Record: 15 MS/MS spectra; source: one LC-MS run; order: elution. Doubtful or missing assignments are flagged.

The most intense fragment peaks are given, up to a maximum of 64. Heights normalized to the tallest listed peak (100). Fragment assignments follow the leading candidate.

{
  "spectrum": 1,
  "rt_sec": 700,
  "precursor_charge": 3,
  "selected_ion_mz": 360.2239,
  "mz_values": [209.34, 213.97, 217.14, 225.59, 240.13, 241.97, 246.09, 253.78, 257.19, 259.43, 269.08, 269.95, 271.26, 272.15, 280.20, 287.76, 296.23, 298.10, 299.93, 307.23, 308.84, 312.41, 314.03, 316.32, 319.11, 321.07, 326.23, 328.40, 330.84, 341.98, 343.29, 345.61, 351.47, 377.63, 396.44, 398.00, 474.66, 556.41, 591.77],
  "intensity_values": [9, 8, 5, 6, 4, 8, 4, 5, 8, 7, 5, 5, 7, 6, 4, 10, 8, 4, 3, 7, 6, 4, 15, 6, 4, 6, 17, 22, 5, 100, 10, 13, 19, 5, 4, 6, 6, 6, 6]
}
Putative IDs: no peptide assigned

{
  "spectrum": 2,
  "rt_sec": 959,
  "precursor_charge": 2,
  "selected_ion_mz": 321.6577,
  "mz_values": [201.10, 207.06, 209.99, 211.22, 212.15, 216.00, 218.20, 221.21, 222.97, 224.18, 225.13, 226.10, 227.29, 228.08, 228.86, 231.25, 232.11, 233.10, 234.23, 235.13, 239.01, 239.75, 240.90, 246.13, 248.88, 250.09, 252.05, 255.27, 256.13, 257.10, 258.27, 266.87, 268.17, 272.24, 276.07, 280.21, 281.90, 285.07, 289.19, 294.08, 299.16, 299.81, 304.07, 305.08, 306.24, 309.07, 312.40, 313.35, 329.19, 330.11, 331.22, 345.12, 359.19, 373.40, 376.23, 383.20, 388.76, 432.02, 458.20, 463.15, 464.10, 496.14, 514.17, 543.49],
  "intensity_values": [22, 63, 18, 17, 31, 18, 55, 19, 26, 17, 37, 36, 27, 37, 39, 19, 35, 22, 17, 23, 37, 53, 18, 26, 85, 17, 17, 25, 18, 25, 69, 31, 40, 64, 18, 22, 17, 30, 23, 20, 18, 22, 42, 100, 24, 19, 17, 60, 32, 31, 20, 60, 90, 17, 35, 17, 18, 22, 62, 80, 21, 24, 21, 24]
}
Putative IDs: no reliable match

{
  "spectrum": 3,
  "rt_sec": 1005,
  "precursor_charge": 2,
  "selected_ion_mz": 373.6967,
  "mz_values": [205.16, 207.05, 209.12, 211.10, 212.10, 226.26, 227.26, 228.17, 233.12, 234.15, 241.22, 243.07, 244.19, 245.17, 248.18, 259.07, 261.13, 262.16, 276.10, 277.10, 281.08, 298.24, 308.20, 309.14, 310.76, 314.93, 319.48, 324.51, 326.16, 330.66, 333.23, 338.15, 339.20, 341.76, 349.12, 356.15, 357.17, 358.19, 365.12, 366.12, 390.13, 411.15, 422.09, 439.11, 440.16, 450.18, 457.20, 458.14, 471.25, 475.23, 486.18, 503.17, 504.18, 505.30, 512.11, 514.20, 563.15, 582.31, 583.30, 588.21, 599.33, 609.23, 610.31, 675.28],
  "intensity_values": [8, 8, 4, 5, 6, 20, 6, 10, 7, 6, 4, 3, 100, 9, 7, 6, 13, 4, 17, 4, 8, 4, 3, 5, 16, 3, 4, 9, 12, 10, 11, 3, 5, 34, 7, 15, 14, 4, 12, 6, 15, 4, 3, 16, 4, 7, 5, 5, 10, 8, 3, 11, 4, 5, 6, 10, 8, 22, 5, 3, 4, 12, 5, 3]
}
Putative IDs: unassigned

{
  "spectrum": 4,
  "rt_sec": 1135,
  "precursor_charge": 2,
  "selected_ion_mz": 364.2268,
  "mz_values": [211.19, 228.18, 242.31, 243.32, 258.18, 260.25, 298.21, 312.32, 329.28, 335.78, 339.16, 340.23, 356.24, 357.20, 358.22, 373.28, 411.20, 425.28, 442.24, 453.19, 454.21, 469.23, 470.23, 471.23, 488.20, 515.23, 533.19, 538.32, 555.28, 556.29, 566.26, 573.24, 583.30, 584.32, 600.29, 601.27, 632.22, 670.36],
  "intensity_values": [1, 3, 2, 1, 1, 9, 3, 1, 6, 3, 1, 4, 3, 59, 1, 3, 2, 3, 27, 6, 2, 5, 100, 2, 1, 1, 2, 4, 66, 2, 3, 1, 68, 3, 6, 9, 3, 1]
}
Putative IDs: none found

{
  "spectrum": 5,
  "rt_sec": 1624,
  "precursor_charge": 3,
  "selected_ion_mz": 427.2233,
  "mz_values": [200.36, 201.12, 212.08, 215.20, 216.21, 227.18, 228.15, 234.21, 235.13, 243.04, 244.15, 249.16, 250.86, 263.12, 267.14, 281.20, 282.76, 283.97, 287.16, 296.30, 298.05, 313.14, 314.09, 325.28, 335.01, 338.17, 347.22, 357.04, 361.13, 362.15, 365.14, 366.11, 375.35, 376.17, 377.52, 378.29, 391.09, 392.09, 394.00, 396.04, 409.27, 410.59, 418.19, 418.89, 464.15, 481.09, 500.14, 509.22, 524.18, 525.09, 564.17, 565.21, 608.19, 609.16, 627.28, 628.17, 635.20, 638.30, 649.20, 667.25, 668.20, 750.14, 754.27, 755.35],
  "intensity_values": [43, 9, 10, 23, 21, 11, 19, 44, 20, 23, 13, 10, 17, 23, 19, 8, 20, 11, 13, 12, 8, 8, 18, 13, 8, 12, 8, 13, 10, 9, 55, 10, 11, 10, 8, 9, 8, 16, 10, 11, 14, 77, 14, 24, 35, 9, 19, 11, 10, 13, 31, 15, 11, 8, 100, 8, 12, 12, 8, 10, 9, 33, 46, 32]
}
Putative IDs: not identified

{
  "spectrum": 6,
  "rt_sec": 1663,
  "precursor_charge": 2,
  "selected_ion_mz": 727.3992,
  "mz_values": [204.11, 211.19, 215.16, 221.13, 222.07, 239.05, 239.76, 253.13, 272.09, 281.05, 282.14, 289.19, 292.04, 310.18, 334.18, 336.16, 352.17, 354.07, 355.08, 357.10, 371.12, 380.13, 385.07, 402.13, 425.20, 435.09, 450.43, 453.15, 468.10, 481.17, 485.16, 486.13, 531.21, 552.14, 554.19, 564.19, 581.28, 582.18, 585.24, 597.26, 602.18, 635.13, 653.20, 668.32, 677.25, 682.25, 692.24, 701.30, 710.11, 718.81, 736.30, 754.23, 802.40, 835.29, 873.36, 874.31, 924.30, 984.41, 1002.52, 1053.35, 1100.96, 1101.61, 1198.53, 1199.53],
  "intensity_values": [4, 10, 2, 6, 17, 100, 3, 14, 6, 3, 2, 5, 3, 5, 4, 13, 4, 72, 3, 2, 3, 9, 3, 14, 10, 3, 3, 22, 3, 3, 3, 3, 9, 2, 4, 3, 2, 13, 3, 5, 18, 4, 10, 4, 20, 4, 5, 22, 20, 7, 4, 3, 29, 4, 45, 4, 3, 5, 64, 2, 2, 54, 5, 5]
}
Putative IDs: none found

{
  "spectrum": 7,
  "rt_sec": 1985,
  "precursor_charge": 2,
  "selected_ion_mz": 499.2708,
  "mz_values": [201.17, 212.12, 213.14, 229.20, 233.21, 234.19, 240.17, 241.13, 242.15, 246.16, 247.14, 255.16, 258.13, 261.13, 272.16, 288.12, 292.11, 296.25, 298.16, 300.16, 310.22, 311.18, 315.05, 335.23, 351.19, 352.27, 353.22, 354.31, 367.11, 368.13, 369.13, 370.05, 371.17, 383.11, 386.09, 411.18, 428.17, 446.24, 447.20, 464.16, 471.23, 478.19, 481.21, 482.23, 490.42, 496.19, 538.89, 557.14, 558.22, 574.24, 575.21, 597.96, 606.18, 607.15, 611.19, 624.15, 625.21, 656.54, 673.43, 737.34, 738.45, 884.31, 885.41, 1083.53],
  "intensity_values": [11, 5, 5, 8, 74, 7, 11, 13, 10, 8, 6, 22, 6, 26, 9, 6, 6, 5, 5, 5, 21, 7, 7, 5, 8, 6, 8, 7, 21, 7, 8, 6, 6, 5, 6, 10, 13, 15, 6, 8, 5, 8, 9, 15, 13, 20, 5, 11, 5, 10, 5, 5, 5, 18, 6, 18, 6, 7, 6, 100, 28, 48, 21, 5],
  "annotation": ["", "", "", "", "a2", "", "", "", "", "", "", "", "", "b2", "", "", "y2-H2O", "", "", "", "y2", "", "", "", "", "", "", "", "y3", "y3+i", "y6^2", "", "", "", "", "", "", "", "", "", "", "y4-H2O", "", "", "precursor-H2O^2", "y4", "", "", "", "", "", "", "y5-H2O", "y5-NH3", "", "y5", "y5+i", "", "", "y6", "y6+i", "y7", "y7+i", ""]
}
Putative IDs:
1. IFLQEGYK, 0.95

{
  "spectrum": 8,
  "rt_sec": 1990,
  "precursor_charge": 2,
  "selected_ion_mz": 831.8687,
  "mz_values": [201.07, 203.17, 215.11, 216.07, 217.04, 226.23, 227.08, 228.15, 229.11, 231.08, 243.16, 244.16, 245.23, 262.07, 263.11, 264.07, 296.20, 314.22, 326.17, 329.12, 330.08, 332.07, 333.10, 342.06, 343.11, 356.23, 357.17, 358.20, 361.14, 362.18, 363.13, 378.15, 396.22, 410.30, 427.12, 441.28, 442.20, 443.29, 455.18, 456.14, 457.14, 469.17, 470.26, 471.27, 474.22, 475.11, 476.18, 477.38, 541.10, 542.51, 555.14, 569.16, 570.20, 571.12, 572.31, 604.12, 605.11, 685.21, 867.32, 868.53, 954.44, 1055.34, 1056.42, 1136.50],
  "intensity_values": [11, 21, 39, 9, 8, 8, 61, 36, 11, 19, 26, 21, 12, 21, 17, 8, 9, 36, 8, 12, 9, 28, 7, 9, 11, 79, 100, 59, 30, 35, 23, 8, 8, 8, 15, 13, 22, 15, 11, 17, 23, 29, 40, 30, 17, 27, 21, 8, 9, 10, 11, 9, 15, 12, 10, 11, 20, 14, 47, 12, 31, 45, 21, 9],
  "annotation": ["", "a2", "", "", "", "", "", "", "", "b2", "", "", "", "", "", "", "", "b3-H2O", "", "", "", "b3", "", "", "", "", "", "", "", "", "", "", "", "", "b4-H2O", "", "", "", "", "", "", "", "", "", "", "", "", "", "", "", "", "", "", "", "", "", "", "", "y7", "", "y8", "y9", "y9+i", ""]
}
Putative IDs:
1. MVTLYTSPSC[Carbamidomethyl]TSC[Carbamidomethyl]R, 0.85

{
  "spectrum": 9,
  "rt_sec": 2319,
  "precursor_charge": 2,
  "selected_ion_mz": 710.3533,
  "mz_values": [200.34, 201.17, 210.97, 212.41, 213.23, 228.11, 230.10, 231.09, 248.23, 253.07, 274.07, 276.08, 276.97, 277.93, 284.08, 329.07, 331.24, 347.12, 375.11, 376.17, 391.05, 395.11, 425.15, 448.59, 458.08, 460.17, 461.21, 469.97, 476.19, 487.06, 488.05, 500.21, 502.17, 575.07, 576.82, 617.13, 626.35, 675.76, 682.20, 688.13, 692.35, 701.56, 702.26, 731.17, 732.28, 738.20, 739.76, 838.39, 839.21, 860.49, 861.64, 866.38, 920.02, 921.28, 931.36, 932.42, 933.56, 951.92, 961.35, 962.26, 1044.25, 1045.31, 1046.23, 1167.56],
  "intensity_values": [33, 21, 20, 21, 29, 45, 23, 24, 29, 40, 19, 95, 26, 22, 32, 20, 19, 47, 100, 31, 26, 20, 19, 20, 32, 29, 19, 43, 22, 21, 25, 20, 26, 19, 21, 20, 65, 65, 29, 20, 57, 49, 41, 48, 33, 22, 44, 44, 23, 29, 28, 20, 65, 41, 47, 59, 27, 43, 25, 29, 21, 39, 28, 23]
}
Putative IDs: not identified

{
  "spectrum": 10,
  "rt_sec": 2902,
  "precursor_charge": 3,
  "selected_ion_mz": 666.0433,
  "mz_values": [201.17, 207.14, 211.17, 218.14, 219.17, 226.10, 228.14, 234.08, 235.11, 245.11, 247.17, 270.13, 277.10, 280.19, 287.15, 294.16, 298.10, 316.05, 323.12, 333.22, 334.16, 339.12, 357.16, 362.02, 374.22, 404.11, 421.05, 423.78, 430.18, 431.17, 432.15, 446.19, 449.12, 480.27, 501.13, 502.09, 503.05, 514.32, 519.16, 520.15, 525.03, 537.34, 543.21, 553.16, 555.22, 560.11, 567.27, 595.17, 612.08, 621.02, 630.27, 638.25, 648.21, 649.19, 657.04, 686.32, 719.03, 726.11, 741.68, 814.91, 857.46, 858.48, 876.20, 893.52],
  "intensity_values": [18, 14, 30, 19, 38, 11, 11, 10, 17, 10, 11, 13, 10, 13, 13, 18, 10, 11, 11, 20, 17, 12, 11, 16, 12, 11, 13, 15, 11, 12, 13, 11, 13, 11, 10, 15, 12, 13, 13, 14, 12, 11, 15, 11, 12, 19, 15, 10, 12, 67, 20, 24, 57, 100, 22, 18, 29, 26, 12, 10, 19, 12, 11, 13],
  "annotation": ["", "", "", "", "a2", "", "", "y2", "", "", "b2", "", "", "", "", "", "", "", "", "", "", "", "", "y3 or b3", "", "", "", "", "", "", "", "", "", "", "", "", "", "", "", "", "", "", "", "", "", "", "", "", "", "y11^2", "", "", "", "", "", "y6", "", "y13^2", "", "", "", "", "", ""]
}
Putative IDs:
1. FVDALPIPDTLKPVQQSK, 0.40

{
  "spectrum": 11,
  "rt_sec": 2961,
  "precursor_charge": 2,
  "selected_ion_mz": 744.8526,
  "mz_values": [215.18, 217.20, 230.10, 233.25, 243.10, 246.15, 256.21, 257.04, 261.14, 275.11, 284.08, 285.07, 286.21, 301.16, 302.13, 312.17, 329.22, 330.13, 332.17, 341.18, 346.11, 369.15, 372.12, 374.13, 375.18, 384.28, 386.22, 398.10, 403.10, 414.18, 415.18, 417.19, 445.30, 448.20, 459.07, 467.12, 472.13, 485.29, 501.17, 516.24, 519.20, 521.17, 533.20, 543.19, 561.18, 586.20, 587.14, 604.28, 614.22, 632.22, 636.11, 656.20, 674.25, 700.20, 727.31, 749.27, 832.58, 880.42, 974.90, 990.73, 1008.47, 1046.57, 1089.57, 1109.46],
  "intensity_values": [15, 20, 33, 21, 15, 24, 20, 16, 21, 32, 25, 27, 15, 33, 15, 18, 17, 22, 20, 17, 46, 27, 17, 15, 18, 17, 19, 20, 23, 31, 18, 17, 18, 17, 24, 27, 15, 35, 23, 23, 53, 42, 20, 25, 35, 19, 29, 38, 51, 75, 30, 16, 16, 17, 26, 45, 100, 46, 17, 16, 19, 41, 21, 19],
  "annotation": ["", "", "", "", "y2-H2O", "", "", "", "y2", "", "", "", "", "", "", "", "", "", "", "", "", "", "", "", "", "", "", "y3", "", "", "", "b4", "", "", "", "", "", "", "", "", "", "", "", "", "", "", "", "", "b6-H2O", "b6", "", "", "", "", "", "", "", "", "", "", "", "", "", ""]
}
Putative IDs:
1. TESVNTETQTHNK, 0.35

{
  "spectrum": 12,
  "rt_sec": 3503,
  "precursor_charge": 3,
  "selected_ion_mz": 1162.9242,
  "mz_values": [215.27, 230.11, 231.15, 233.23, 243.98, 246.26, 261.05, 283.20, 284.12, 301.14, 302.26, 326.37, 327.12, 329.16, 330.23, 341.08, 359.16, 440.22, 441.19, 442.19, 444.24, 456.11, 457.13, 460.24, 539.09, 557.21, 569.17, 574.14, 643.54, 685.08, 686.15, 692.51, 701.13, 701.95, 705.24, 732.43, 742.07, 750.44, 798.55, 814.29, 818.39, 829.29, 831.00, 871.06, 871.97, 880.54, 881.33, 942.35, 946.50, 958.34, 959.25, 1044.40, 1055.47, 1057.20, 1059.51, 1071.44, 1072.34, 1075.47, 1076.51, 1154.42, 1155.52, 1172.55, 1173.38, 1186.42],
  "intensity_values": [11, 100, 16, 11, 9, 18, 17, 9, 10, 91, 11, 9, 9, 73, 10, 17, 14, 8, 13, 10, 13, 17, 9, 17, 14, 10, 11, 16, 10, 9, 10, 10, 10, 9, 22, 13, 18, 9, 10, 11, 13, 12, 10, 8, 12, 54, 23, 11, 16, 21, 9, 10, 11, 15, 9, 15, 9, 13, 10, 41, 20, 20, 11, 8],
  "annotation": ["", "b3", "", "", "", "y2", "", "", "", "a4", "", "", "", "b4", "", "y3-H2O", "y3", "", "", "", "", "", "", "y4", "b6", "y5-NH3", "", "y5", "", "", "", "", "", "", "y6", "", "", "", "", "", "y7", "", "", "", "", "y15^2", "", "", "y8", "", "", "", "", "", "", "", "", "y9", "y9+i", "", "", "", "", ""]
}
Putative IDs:
1. TAGVPIDDNEM[Oxidation]KLTLIPDQDTQEQIMNTIVK, 0.75
2. TAGVPIDDKEMELTLIPDQDTQEQIMNTIVK selected as M+1, 0.10
Another sequence also explains some of the peaks.

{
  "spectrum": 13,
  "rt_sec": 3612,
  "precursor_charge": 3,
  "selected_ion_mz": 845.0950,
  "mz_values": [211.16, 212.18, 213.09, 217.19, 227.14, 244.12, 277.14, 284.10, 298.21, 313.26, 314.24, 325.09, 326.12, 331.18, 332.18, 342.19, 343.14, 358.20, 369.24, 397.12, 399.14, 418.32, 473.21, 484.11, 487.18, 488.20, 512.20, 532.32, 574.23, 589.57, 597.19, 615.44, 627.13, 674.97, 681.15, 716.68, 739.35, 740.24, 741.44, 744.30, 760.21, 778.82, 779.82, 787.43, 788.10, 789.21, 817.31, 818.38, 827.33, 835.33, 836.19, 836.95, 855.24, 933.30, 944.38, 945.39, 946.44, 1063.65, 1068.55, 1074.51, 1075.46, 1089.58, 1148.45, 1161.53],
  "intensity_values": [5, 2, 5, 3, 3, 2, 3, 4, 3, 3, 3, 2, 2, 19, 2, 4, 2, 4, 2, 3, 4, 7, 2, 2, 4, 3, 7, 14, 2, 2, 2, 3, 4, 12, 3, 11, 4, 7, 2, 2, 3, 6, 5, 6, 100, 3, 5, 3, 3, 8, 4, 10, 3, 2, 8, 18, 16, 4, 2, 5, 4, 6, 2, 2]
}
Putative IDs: unidentified

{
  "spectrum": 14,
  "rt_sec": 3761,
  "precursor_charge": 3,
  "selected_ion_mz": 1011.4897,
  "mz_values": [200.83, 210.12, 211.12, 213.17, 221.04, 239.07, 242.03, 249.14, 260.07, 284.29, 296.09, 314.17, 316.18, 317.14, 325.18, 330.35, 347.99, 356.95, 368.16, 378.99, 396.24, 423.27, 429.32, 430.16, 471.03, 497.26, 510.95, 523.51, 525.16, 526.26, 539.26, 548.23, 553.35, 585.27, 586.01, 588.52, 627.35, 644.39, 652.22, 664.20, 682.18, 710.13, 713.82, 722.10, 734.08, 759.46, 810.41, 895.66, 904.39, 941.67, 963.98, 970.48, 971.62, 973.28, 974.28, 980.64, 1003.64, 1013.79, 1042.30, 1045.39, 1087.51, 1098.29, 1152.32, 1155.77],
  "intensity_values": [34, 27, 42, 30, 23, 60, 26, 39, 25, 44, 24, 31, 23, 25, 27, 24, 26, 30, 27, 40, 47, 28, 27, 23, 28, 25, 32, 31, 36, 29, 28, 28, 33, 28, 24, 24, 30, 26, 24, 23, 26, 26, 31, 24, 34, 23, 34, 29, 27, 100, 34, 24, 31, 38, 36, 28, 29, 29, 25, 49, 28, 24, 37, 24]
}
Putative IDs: no confident match

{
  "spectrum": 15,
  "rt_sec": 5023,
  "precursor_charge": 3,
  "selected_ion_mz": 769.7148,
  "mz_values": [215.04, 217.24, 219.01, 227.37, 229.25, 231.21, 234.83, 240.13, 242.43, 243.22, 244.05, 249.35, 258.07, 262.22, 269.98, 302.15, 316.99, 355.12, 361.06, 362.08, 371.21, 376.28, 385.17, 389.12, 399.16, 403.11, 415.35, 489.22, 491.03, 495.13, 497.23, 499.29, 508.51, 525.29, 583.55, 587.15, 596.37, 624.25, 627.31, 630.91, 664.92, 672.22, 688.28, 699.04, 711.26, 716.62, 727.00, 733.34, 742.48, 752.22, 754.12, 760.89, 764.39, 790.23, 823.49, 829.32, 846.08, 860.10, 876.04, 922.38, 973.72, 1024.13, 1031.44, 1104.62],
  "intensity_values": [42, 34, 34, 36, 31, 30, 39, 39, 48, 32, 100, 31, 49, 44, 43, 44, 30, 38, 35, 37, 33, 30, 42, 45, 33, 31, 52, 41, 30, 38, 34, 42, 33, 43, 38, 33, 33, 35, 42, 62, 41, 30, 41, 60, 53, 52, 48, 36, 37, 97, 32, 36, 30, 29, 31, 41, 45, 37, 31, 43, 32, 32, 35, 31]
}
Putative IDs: unidentified

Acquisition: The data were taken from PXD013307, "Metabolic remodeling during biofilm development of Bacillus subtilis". organism=Bacillus subtilis subsp. subtilis NCIB 3610 = ATCC 6051 = DSM 10. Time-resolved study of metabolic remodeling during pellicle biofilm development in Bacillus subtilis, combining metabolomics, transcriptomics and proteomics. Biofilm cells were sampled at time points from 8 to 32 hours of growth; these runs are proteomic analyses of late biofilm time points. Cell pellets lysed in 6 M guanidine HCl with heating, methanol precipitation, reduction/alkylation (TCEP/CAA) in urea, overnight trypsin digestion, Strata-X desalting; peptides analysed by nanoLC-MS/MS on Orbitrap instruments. Sample conditions: strain: NCIB 3610; material: pellicle biofilm cells; time: 32 h. The sample was digested using trypsin. These are HCD spectra. Fragment m/z values are accurate only to about 0.5.